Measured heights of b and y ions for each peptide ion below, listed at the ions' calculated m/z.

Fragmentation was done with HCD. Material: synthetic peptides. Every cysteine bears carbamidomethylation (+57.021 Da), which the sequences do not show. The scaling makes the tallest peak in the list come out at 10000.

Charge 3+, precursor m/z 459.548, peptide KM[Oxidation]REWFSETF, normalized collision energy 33
m/z = 166.086 int = 10000 annotation = y1
m/z = 267.134 int = 1289 annotation = y2
m/z = 374.184 int = 285 annotation = b5^2+
m/z = 447.718 int = 823 annotation = b6^2+
m/z = 491.234 int = 1472 annotation = b7^2+
m/z = 555.755 int = 1372 annotation = b8^2+
m/z = 561.281 int = 365 annotation = b4
m/z = 606.279 int = 287 annotation = b9^2+
m/z = 747.361 int = 553 annotation = b5
m/z = 894.429 int = 483 annotation = b6
m/z = 981.461 int = 312 annotation = b7
m/z = 1110.504 int = 203 annotation = b8

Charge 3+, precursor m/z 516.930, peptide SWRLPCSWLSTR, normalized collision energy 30
m/z = 175.119 int = 3145 annotation = y1
m/z = 238.645 int = 445 annotation = y4^2+
m/z = 274.119 int = 1017 annotation = b2
m/z = 320.682 int = 593 annotation = b5^2+
m/z = 363.199 int = 6978 annotation = y3
m/z = 430.220 int = 1495 annotation = b3
m/z = 476.283 int = 10000 annotation = y4
m/z = 543.304 int = 2494 annotation = b4
m/z = 638.335 int = 3892 annotation = y10^2+
m/z = 662.362 int = 2778 annotation = y5
m/z = 731.375 int = 2101 annotation = y11^2+
m/z = 749.394 int = 4607 annotation = y6
m/z = 800.387 int = 1642 annotation = b6
m/z = 887.419 int = 3091 annotation = b7
m/z = 909.425 int = 661 annotation = y7

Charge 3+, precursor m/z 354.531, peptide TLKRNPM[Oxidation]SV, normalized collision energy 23
m/z = 118.086 int = 3398 annotation = y1
m/z = 205.118 int = 3691 annotation = y2
m/z = 215.139 int = 3296 annotation = b2
m/z = 424.226 int = 2314 annotation = y7^2+
m/z = 429.237 int = 5020 annotation = b7^2+
m/z = 472.753 int = 10000 annotation = b8^2+
m/z = 480.768 int = 2203 annotation = y8^2+
m/z = 613.378 int = 773 annotation = b5

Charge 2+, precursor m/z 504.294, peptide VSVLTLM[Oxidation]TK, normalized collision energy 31
m/z = 147.113 int = 1981 annotation = y1
m/z = 187.108 int = 5977 annotation = b2
m/z = 248.160 int = 708 annotation = y2
m/z = 286.176 int = 1488 annotation = b3
m/z = 361.709 int = 316 annotation = y6^2+
m/z = 395.196 int = 1917 annotation = y3
m/z = 411.244 int = 335 annotation = y7^2+
m/z = 508.280 int = 2720 annotation = y4
m/z = 609.328 int = 9834 annotation = y5
m/z = 722.412 int = 10000 annotation = y6
m/z = 821.480 int = 4827 annotation = y7
m/z = 908.512 int = 4973 annotation = y8